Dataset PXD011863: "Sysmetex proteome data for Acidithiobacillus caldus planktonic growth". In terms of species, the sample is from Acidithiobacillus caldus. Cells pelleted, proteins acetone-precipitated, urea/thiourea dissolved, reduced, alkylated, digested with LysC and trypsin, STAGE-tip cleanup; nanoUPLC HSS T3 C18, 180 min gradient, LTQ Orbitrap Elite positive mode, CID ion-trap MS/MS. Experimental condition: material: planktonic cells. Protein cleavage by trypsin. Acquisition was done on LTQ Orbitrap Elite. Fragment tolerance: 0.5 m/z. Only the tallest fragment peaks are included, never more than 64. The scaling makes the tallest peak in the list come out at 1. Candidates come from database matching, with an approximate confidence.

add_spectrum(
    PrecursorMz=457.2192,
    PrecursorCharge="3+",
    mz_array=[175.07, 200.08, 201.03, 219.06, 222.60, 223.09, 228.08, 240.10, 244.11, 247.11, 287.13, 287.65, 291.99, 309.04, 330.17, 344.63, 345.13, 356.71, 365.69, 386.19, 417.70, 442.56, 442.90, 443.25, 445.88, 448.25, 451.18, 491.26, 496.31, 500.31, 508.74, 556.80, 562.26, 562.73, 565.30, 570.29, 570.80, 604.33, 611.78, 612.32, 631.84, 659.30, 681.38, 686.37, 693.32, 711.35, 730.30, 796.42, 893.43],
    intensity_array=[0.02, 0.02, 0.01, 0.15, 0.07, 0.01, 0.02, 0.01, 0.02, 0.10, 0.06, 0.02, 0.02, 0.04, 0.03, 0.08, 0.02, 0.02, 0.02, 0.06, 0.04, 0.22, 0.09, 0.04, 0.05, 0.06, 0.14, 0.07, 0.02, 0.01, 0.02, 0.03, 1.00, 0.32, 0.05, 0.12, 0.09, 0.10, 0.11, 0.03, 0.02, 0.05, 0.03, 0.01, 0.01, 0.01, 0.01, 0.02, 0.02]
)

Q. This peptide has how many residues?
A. The peptide is 11 residues long.

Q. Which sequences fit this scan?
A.
  FVTEYAYDHPK, probability 99%

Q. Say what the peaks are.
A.
219.06 a2
244.11 y2
247.11 b2
451.18 parent-H2O+++
562.26 y9++
611.78 y10++
659.30 y5
711.35 b6
893.43 y7

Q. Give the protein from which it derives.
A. GTP cyclohydrolase FolE2 (folE2, A0A1E7Z0W6), residues 209 to 219.

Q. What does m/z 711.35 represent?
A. mz=711.35; ion=b6; description=the first 6 residues (FVTEYA), charge 1+

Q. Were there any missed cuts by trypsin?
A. Missed cleavages: none.